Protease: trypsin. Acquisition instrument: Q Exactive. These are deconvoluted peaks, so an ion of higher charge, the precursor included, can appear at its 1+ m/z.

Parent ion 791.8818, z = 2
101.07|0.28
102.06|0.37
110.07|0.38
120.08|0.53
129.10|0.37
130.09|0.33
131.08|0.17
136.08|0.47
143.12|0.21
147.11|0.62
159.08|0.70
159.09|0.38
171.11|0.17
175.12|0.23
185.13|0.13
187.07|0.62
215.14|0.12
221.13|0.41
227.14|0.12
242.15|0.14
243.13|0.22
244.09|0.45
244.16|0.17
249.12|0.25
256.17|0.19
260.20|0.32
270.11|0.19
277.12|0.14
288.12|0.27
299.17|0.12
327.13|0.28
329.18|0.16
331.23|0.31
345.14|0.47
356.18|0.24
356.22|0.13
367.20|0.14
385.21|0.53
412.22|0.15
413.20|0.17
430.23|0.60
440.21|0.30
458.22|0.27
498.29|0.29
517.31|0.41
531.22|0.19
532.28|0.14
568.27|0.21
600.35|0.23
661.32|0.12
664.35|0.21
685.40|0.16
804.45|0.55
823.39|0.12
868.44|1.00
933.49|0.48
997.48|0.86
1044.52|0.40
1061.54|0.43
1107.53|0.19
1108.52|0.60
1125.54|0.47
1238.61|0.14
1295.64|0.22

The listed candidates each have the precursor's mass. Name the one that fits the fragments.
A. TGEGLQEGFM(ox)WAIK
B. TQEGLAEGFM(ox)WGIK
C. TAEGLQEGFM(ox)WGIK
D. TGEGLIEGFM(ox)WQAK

TGEGLQEGFM(ox)WAIK, candidate A. Looking at matched b and y ions, we get 13 for A, 2 for B, 2 for C and 9 for D.

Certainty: 99%
Fragment matches: 147.11 -> y1, 260.20 -> y2, 331.23 -> y3, 517.31 -> y4, 664.35 -> y5, 868.44 -> y7, 997.48 -> y8, 1125.54 -> y9, 1295.64 -> y11, 159.08 -> b2, 288.12 -> b3, 345.14 -> b4, 458.22 -> b5, 129.10 -> y1-H2O, 130.09 -> y1-NH3, 804.45 -> y7-CH4SO, 933.49 -> y8-CH4SO, 1061.54 -> y9-CH4SO, 1107.53 -> y9-H2O, 1108.52 -> y9-NH3, 270.11 -> b3-H2O, 327.13 -> b4-H2O, 440.21 -> b5-H2O, 568.27 -> b6-H2O, 131.08 -> a2, 430.23 -> a5, 143.12 -> int. GL-CO, 171.11 -> int. GL, 185.13 -> int. AI, 187.07 -> int. GE, 242.15 -> int. LQ, 244.09 -> int. GEG, 299.17 -> int. GLQ, 101.07 -> imm(Q), 102.06 -> imm(E), 120.08 -> imm(F), 159.09 -> imm(W)